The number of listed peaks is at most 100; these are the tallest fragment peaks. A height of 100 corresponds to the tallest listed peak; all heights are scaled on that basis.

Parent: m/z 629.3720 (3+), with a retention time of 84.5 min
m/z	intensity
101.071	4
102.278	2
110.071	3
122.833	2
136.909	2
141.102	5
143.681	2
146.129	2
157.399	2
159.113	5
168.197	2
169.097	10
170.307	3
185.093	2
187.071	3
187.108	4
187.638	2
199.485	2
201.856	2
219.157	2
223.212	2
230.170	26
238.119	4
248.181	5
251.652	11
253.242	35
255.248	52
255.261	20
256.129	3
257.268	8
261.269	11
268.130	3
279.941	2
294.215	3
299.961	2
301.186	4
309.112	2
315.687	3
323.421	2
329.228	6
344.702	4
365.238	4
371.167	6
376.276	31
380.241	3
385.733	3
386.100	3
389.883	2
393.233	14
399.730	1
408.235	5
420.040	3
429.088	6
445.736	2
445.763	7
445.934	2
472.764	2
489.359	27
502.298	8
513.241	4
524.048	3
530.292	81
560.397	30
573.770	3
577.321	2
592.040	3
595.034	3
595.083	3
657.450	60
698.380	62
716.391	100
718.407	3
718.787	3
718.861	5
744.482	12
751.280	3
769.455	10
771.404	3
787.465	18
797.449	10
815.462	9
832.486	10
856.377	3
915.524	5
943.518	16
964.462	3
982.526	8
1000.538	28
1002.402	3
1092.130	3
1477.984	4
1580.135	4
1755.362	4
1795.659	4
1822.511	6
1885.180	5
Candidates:
- [TMT6plex]-YHVSVQGAASPALK[TMT6plex]	0.99
Mods: a TMT 6/10/11-plex tag on the N-terminus and a TMT 6/10/11-plex tag on K14
Theoretical neutral mass: 1885.0827 Da
Precursor mass error: +6.1 ppm
Matched intensity: 65%
Cleavages seen: 11 of 13
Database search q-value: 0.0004
Protein's organism: Cyprinodon variegatus
Measured neutral mass: 1885.094 Da
Fragment matches: 101.071 is Q immonium | 110.071 is H immonium | 141.102 is int PA-CO | 159.113 is int VS-CO | 169.097 is int PA | 185.093 is int SP | 187.108 is int VS | 230.170 is whole tag | 238.119 is int ASP-H2O | 256.129 is int ASP | 329.228 is y4++ | 365.238 is a1 | 376.276 is y1 | 393.233 is b1 | 408.235 is b5++ | 489.359 is y2 | 502.298 is a2 | 530.292 is b2 | 560.397 is y3 | 657.450 is y4 | 698.380 is b4-H2O | 716.391 is b4 | 744.482 is y5 | 787.465 is a5 | 797.449 is b5-H2O | 815.462 is b5 | 915.524 is a6 | 943.518 is b6 | 982.526 is b7-H2O | 1000.538 is b7

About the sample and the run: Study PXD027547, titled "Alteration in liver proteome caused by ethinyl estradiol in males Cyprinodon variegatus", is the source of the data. The sample derives from Cyprinodon variegatus. Conditions of this sample: run type: fraction series; material: liver; sex: male; TMT mix: 5 ethinyl estradiol 100 ng/L pools and 5 solvent control (DMSO) pools; time: 7 days exposure. Proteins were cut into peptides with trypsin. These spectra were measured on LTQ Orbitrap Elite.